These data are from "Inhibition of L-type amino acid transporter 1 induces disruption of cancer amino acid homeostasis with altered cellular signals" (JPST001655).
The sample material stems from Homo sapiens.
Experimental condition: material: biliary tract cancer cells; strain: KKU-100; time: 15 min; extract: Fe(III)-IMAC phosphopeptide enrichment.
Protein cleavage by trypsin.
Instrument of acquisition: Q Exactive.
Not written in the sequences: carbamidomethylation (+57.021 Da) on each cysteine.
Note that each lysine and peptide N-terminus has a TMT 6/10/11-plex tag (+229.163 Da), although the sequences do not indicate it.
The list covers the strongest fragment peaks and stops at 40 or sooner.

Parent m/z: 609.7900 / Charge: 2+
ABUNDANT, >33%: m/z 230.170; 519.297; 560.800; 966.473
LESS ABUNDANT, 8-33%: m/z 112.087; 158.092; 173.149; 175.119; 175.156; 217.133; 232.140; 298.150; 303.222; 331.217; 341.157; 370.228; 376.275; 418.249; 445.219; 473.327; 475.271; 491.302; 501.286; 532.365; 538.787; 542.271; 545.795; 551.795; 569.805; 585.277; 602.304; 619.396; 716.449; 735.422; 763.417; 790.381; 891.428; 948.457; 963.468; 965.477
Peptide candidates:
- TSTPFGS[Phospho]GR - 99%
PTMs: phosphorylation on S7 | Chemical formula: C46[13C]4H81N13[15N]O19P | Calculated monoisotopic mass: 1217.5645 Da | Mass error: +0.8 ppm | Intensity explained: 57% | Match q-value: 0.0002 | From protein: M-phase-specific PLK1-interacting protein (MPLKIP, Q8TAP9) | Residues: 118-126 | Organism: Homo sapiens | Measured neutral mass: 1217.565 Da | Residues the ladder does not order: P4-F5, G6-S7
Peak assignments: 112.09 is immonium R-NH3, 158.09 is y1-NH3, 175.12 is y1, 230.17 is intact tag, 232.14 is y2, 303.22 is a1, 331.22 is b1, 418.25 is b2, 491.30 is a3, 501.29 is b3-H2O, 519.30 is b3, 560.80 is precursor-H3PO4++, 602.30 is y6-H3PO4, 735.42 is a5, 763.42 is b5, 790.38 is y8-H3PO4